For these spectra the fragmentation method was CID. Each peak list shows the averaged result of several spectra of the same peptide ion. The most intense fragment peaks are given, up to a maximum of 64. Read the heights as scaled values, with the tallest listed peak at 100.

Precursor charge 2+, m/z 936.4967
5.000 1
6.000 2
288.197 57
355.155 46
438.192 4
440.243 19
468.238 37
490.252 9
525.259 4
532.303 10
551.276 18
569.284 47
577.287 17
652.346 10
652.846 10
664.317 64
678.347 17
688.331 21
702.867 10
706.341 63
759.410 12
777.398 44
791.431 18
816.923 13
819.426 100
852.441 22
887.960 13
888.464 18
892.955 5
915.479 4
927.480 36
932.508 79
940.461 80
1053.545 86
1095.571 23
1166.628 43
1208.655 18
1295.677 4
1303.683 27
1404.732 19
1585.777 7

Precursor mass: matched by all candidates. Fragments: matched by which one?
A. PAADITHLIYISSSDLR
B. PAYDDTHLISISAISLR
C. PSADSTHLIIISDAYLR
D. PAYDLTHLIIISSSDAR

The answer is A. The matched b and y ions number 25 for A, 3 for B, 3 for C and 2 for D.

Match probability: 99%
Peak assignments:
288.20,y2
490.25,y4
577.29,y5
664.32,y6
777.40,y7
940.46,y8
1053.55,y9
1166.63,y10
1303.68,y11
652.35,y11++
1404.73,y12
702.87,y12++
759.41,y13++
816.92,y14++
852.44,y15++
887.96,y16++
355.16,b4
468.24,b5
569.28,b6
706.34,b7
819.43,b8
932.51,b9
1095.57,b10
1208.66,b11
1295.68,b12
551.28,b6-H2O
688.33,b7-H2O
440.24,a5
678.35,a7
791.43,a8
927.48,p-H2O++
652.85,y11++ M+1
888.46,y16++ M+1